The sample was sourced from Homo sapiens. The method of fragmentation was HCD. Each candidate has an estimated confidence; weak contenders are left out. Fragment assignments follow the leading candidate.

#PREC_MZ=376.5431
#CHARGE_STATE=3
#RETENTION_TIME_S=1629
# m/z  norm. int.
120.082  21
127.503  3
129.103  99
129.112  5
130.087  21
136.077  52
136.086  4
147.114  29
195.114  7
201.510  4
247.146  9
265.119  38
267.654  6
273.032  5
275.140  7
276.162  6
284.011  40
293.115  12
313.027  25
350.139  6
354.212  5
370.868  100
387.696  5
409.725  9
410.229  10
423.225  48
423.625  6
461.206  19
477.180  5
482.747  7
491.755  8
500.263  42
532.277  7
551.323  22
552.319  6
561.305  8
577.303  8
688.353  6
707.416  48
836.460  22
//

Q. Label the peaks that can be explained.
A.
mz,ion
147.114,y1 +K
423.225,y3 +FE
551.323,y4 +K
276.162,y4^2+
707.416,y6 +GV
354.212,y6^2+
836.460,y7 +E
500.263,y8^2+ +Y
577.303,b5
129.103,y1-18
130.087,y1-17
267.654,y4-17^2+
409.725,y7-18^2+
491.755,y8-17^2+
275.140,b2-17
461.206,b4-17
482.747,b8-17^2+
370.868,parent-17^3+
265.119,internal YE-28
293.115,internal YE
350.139,internal YEG
120.082,immonium F
136.077,immonium Y

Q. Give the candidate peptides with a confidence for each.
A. KYEGVKFEK
Match probability: 99%
Close rivals: none close

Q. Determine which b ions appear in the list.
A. b5.

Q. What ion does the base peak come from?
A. The ion parent-17^3+ accounts for m/z 370.868: the whole peptide after loss of ammonia.

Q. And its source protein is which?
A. Uracil phosphoribosyltransferase homolog (UPRT, Q96BW1), residues 169 to 177.